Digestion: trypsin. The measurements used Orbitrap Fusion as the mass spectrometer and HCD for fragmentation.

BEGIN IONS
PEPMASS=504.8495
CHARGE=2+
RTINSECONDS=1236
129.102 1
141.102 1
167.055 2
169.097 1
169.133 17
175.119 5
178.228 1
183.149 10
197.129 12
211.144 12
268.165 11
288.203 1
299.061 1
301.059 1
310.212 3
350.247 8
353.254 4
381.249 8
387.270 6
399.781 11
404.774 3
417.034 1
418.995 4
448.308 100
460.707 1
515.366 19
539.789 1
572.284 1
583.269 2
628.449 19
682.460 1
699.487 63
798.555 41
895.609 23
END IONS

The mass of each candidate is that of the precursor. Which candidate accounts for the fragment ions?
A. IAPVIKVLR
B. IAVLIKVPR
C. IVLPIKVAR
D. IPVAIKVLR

The answer is D. Compare the matched b and y ions: 8 for A, 3 for B, 3 for C and 14 for D.

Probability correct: 99%
Peak labels:
169.133  internal PV-CO
175.119  y1+
183.149  a2+
197.129  internal PV
211.144  b2+
268.165  internal PVA
288.203  y2+
310.212  b3+
350.247  y6++
353.254  a4+
381.249  b4+
387.270  y3+
399.781  y7++
448.308  y8++
515.366  y4+
628.449  y5+
682.460  y6-NH3+
699.487  y6+
798.555  y7+
895.609  y8+